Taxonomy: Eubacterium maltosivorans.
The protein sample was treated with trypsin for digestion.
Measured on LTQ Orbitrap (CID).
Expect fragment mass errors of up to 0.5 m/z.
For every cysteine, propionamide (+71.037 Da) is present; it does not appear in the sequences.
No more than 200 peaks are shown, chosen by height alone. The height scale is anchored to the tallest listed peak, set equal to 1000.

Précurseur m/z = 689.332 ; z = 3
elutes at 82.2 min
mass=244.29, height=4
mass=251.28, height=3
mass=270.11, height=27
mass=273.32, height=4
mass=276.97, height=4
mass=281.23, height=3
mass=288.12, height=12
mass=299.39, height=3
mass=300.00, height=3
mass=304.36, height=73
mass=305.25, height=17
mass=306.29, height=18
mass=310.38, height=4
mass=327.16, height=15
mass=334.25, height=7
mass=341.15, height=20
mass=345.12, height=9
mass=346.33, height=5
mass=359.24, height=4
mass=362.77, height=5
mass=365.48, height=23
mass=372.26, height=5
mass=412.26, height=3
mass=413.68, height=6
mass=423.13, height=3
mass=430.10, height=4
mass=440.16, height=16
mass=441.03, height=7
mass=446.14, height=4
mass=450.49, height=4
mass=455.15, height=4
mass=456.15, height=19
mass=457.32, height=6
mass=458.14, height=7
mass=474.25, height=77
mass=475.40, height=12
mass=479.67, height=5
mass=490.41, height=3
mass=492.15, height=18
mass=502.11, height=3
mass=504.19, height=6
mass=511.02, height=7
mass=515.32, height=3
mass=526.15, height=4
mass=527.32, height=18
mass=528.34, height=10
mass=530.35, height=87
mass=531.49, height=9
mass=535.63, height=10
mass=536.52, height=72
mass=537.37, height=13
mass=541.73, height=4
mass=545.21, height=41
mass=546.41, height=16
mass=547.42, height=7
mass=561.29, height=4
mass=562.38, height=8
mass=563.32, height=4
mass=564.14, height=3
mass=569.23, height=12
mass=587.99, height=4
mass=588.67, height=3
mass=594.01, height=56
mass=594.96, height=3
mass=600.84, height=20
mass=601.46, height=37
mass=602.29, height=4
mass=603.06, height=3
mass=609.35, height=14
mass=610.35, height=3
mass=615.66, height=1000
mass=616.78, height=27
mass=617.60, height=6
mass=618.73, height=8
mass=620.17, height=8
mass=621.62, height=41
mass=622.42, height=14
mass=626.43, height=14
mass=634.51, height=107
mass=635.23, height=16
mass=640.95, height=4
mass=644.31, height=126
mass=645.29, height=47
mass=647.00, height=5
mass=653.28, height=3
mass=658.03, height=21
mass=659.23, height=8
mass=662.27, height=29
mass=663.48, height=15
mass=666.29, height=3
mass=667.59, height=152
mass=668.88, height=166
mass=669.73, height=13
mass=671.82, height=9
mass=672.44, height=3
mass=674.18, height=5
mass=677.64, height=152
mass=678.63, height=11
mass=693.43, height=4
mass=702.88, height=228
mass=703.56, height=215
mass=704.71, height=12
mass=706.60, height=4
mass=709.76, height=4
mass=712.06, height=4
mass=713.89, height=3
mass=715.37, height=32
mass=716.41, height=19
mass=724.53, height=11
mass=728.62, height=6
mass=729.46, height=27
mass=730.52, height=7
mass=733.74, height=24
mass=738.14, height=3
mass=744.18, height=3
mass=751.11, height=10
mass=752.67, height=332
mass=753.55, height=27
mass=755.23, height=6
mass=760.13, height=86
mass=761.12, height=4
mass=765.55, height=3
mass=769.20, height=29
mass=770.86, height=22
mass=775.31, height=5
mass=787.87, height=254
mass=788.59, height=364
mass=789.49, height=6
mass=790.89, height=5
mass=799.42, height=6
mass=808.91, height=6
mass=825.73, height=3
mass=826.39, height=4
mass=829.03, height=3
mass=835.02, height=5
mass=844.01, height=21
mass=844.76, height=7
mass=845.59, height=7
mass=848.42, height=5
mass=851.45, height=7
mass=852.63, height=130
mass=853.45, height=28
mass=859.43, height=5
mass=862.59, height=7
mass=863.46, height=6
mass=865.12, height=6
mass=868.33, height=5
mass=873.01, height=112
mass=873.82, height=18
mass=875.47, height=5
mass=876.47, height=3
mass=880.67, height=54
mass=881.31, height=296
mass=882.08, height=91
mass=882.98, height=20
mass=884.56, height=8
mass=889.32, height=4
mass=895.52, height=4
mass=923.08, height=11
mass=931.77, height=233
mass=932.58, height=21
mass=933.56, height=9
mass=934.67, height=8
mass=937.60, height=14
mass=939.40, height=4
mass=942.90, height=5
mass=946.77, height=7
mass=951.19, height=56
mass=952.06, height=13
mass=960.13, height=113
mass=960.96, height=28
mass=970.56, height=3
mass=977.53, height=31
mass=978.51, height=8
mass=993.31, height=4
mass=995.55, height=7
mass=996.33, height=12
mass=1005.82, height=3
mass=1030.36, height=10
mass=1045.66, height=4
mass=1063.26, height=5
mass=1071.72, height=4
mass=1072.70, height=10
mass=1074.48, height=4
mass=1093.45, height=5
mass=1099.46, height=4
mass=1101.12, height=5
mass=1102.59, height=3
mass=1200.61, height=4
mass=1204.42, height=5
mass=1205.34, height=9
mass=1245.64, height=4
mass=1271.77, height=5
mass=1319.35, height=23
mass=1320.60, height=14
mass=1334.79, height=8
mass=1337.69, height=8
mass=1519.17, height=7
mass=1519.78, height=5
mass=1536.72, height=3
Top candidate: FGTGEAVAFDNIDKAPEER, probability 0.99
Mods: none
Chemical formula: C90H136N24O32
Matched intensity: 61%
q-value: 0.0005
Protein match: Elongation factor Tu (tuf, A0A2A5TGZ6)
Species: Eubacterium maltosivorans
Neutral mass: 2064.974 Da
Ion assignments:
- 304.36: y2
- 365.48: y6(2+)
- 474.25: b5-H2O
- 475.40: b5-H2O M+1
- 530.35: y4
- 531.49: y4 M+1
- 536.52: y9(2+)
- 594.01: y10(2+)
- 601.46: y5
- 602.29: y5 M+1
- 615.66: y17-H2O(3+)
- 621.62: y17(3+)
- 634.51: a7 or y18-H2O(3+)
- 644.31: b7-H2O
- 645.29: b7-H2O M+1
- 662.27: b7
- 667.59: y11(2+)
- 702.88: y12(2+)
- 715.37: b8-H2O
- 716.41: b8-H2O M+1
- 729.46: y6
- 730.52: y6 M+1
- 752.67: y13(2+)
- 760.13: b15-H2O(2+)
- 769.20: b15(2+)
- 787.87: y14(2+)
- 852.63: y15(2+)
- 880.67: b9
- 881.31: y16(2+)
- 931.77: y17(2+)
- 951.19: y18-H2O(2+)
- 960.13: y18(2+)
- 977.53: b10-H2O
- 978.51: b10-H2O M+1